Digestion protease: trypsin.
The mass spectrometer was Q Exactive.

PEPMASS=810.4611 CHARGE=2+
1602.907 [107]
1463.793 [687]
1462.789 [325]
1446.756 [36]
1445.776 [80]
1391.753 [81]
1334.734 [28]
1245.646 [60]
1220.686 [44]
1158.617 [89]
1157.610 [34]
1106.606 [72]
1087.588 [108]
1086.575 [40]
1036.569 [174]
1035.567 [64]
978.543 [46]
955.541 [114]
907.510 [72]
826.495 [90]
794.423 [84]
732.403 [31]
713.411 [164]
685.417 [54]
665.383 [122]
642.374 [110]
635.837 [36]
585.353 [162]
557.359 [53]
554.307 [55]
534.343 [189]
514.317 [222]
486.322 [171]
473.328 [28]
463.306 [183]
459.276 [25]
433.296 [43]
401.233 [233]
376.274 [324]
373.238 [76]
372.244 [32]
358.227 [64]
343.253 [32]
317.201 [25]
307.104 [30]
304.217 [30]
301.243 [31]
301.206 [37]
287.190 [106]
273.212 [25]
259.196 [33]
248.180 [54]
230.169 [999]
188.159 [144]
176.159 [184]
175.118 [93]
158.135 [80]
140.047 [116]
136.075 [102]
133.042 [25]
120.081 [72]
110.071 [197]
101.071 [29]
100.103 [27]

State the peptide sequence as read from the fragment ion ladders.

The precursor is at m/z 810.4611, its charge is 2+, and its neutral mass is 1618.908 Da.

The y series is read from the C-terminus and starts from water plus a proton (19.018):
y1 376.274: +357.256 = K(+229.16)
y2 463.306: +87.032 = S
y3 534.343: +71.037 = A
y4 665.383: +131.040 = M
y5 794.423: +129.040 = E
y6 907.510: +113.087 = L/I
y7 978.543: +71.033 = A
y8 1035.567: +57.024 = G
y9 1106.606: +71.039 = A
Step from the last y ion to MH+: 513.31 = possibly F + H, or Q + R, after taking off the terminal +229.16

We read the b series from the N-terminus, starting from a proton (1.007):
b1 287.190: +286.183 = G with the terminal +229.16
b2 401.233: +114.043 = N
b3 514.317: +113.084 = L/I
b4 585.353: +71.036 = A
b5 642.374: +57.021 = G
b6 713.411: +71.037 = A
b7 826.495: +113.084 = L/I
b8 955.541: +129.046 = E
b9 1086.575: +131.034 = M
b10 1157.610: +71.035 = A
Taking water and the last b ion from MH+ leaves 444.29 = possibly K(+229.16) + S

Match: (+229.16)-GNLAGALEMASK(+229.16), calculated mass 1618.912 Da. Telling L from I takes more than these masses.

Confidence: 99%
Ions assigned: cleaved tag at 230.169; y1 at 376.274; b2 at 401.233; b3 at 514.317; y3 at 534.343; y2 at 463.306; a3 at 486.322; b6 at 713.411; b4 at 585.353; y4 at 665.383; b8 at 955.541; b5 at 642.374; b1 at 287.190; b7 at 826.495; y5 at 794.423; a2 at 373.238; y6 at 907.510; y9 at 1106.606; y8 at 1035.567; a6 at 685.417; a4 at 557.359; y7 at 978.543; b9 at 1086.575; b10 at 1157.610; a1 at 259.196